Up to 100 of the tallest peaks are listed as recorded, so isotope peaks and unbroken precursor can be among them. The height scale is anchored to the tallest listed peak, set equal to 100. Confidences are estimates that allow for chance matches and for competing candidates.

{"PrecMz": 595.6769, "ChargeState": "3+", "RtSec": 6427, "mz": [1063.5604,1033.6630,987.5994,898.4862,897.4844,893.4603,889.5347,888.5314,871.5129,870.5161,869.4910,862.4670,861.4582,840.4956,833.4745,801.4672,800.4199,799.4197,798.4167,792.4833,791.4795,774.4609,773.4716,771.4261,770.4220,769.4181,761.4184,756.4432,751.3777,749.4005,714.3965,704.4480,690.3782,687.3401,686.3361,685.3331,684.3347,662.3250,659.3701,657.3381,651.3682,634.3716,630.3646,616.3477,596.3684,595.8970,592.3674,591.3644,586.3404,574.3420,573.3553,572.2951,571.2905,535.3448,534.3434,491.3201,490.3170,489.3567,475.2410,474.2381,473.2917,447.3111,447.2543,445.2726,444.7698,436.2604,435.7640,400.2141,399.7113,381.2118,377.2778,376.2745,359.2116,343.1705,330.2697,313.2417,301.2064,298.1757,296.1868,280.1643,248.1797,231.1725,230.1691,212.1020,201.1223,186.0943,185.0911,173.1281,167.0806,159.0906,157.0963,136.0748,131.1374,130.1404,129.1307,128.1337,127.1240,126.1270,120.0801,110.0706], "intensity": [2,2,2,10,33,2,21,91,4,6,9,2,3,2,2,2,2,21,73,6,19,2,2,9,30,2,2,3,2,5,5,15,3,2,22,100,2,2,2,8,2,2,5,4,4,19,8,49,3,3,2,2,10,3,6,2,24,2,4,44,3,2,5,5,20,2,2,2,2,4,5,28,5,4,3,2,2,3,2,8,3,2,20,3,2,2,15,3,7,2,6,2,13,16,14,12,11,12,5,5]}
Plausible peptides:
- (tmt)-EDPNLVPSITNK(tmt), probability 0.99
Elemental formula: C73[13C]8H135N17[15N]2O25; Share of listed intensity explained: 86%; Bonds covered: 11 of 11; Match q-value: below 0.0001; Protein: Cytochrome c oxidase subunit 5B, mitochondrial (COX5B, A0ABI7XDT4); Protein positions: 75-86; Stretches of unproven order: none
Ion assignments: 685.3331 [b(4)], 888.5314 [y(6)], 798.4167 [b(5)], 591.3644 [y(3)], 474.2381 [b(2)], 897.4844 [b(6)], 770.4220 [a(5)], 376.2745 [y(1)], 490.3170 [y(2)], 686.3361 [b(4) iso1], 889.5347 [y(6) iso1], 799.4197 [b(5) iso1], 230.1691 [intact tag], 444.7698 [y(6)^2], 791.4795 [y(5)], 130.1404 [reporter ion], 185.0911 [internal PS], 704.4480 [y(4)], 129.1307 [reporter ion], 131.1374 [reporter ion], 126.1270 [reporter ion], 128.1337 [reporter ion], 127.1240 [reporter ion], 898.4862 [b(6) iso1], 571.2905 [b(3)], 771.4261 [a(5) iso1], 869.4910 [a(6)], 592.3674 [y(3) iso1], 280.1643 [internal PSI-18], 657.3381 [a(4)], 167.0806 [internal PS-18], 157.0963 [internal PS-28], 792.4833 [y(5) iso1], 870.5161 [y(6)-18], 359.2116 [b(1)], 445.2726 [y(6)^2 iso1], 377.2778 [y(1) iso1], 871.5129 [y(6)-18 iso1], 475.2410 [b(2) iso1], 212.1020 [internal PN], 298.1757 [internal PSI], 473.2917 [y(2)-17], 173.1281 [internal SI-28], 574.3420 [y(3)-17], 231.1725 [intact tag iso1], 201.1223 [internal SI], 572.2951 [b(3) iso1], 773.4716 [y(5)-18], 435.7640 [y(6)-18^2], 800.4199 [b(5) iso2], 186.0943 [internal PS iso1], 491.3201 [y(2) iso1], 987.5994 [y(7)], 436.2604 [y(6)-17^2], 1063.5604 [b(8)-18], 687.3401 [b(4) iso2], 296.1868 [y(3)^2], 573.3553 [y(3)-18]

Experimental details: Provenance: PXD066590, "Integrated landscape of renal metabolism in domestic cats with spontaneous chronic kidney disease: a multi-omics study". Sample from Felis catus. Experimental condition: material: kidney cortex. Peptides were produced with trypsin as the protease. Acquisition instrument: Orbitrap Fusion Lumos.